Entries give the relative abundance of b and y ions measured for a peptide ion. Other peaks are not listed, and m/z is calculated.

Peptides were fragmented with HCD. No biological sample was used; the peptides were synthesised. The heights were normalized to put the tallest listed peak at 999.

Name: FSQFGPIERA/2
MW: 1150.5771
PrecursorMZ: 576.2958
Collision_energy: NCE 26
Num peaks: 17
235.108 117 b_2
246.156 66 y_2
293.171 38 y_5 2+
321.682 54 y_6 2+
363.166 217 b_3
375.199 109 y_3
395.216 15 y_7 2+
459.246 125 y_8 2+
488.283 19 y_4
502.762 50 y_9 2+
510.235 81 b_4
531.772 16 b_9 2+
585.336 431 y_5
642.357 999 y_6
789.425 888 y_7
917.484 224 y_8
1004.516 141 y_9

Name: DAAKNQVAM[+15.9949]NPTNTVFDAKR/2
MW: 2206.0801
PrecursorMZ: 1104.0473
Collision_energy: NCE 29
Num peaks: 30
175.119 431 y_1
187.071 63 b_2
258.108 47 b_3
303.214 83 y_2
374.251 803 y_3
386.203 100 b_4
489.278 147 y_4
500.246 178 b_5
628.305 287 b_6
636.346 321 y_5
727.373 376 b_7
735.415 138 y_6
798.410 159 b_8
836.462 166 y_7
911.449 174 y_16 2+
945.446 146 b_9
950.505 102 y_8
975.497 324 y_17 2+
1011.015 201 y_18 2+
1046.534 490 y_19 2+
1051.553 83 y_9
1059.489 269 b_10
1148.606 999 y_10
1262.649 414 y_11
1409.684 200 y_12
1480.721 504 y_13
1579.790 172 y_14
1707.848 94 y_15
1821.891 82 y_16
1833.844 57 b_17

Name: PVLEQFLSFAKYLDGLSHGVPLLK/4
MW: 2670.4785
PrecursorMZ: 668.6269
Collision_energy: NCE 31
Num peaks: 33
147.113 463 y_1
187.144 122 y_3 2+
197.128 992 b_2
260.197 251 y_2
310.213 298 b_3
382.245 254 y_7 2+
425.761 197 y_8 2+
439.255 90 b_4
470.334 371 y_4
510.814 372 y_10 2+
537.647 65 y_15 3+
567.314 170 b_5
568.327 190 y_11 2+
624.869 113 y_12 2+
626.424 240 y_6
701.702 101 b_19 3+
702.398 235 y_19 3+
706.401 308 y_13 2+
714.382 254 b_6
734.725 91 b_20 3+
745.084 207 y_20 3+
763.482 109 y_7
770.448 266 y_14 2+
788.098 247 y_21 3+
805.967 107 y_15 2+
825.793 999 y_22 3+
827.466 106 b_7
854.951 111 b_15 2+
858.816 193 y_23 3+
879.501 182 y_16 2+
923.017 386 y_17 2+
979.559 156 y_18 2+
1053.093 167 y_19 2+

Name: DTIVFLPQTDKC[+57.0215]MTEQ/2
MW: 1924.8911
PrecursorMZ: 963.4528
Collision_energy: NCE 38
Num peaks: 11
147.076 281 y_1
217.082 421 b_2
276.119 23 y_2
330.166 999 b_3
377.167 29 y_3
429.234 609 b_4
576.303 79 b_5
796.333 115 y_6
911.360 52 y_7
1012.407 49 y_8
1237.519 125 y_10

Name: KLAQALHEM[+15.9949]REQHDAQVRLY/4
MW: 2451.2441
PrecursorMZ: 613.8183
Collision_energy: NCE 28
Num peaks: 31
182.081 203 y_1
242.186 60 b_2
381.735 39 b_7 2+
446.256 16 b_8 2+
501.262 57 y_8 2+
519.774 18 b_9 2+
530.272 60 b_13 3+
550.335 80 y_4
565.291 27 y_9 2+
568.614 174 b_14 3+
592.293 112 b_15 3+
597.824 999 b_10 2+
609.957 86 y_14 3+
625.403 35 b_6
634.979 42 b_16 3+
647.651 37 y_15 3+
662.346 67 b_11 2+
671.330 95 y_16 3+
678.393 84 y_5
714.017 109 y_17 3+
726.375 51 b_12 2+
737.696 805 y_18 3+
749.430 177 y_6
775.390 964 y_19 3+
781.381 54 y_12 2+
845.902 76 y_13 2+
864.457 114 y_7
914.431 106 y_14 2+
970.973 25 y_15 2+
1006.492 29 y_16 2+
1038.540 23 b_9

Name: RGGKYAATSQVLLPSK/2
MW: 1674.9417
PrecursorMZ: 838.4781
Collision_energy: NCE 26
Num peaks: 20
147.113 40 y_1
234.145 44 y_2
331.198 999 y_3
399.246 11 b_4
444.282 150 y_4
510.765 46 b_10 2+
557.366 34 y_5
560.299 169 b_11 2+
616.841 311 b_12 2+
633.347 15 b_6
673.383 240 b_13 2+
704.384 31 b_7
721.909 41 b_14 2+
765.425 28 b_15 2+
805.432 13 b_8
892.464 15 b_9
1020.522 23 b_10
1119.591 69 b_11
1232.675 118 b_12
1345.759 675 b_13

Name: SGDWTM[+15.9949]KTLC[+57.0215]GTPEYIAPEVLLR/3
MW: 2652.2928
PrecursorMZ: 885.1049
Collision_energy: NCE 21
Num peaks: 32
175.119 22 y_1
288.203 14 y_2
363.729 67 y_6 2+
399.248 26 y_7 2+
401.287 23 y_3
446.167 36 b_4
500.355 23 y_4
547.215 20 b_5
598.757 40 b_10 2+
627.268 32 b_11 2+
650.369 999 y_11 2+
677.792 236 b_12 2+
694.250 30 b_6
700.893 36 y_12 2+
726.451 608 y_6
729.404 15 y_13 2+
790.840 126 b_14 2+
797.488 516 y_7
809.419 59 y_14 2+
822.345 36 b_7
872.371 198 b_15 2+
910.572 301 y_8
923.393 28 b_8
928.913 138 b_16 2+
964.432 104 b_17 2+
1036.477 74 b_9
1073.635 145 y_9
1104.574 36 y_19 2+
1196.507 49 b_10
1202.678 50 y_10
1299.731 382 y_11
1354.577 370 b_12

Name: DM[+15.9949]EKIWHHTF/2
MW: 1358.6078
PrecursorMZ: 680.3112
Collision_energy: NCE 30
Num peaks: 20
166.086 129 y_1
263.070 502 b_2
267.134 395 y_2
392.112 331 b_3
404.193 999 y_3
484.759 58 y_7 2+
520.207 149 b_4
541.252 421 y_4
547.248 619 b_8 2+
549.280 121 y_8 2+
597.772 906 b_9 2+
622.798 344 y_9 2+
633.291 361 b_5
727.331 483 y_5
819.371 166 b_6
840.415 391 y_6
956.429 800 b_7
968.510 208 y_7
1093.488 92 b_8
1097.553 171 y_8

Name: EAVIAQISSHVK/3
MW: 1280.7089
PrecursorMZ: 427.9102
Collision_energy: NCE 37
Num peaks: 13
147.113 381 y_1
201.087 388 b_2
246.181 227 y_2
300.155 213 b_3
383.240 292 y_3
413.239 86 b_4
435.246 66 y_8 2+
470.272 324 y_4
557.304 999 y_5
670.388 810 y_6
798.447 131 y_7
869.484 308 y_8
982.568 43 y_9

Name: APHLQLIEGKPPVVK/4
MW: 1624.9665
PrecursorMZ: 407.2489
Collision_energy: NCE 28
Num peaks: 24
147.113 296 y_1
169.097 73 b_2
246.181 148 y_2
270.181 198 y_5 2+
274.153 164 b_5 2+
306.156 109 b_3
322.871 103 y_9 3+
330.695 132 b_6 2+
362.739 243 y_7 2+
427.261 512 y_8 2+
442.302 118 y_4
483.803 345 y_9 2+
486.633 115 y_13 3+
518.984 828 y_14 3+
539.355 999 y_5
540.345 357 y_10 2+
547.299 359 b_5
592.843 62 b_11 2+
604.374 52 y_11 2+
660.383 647 b_6
660.916 92 y_12 2+
724.472 232 y_7
773.467 60 b_7
853.514 228 y_8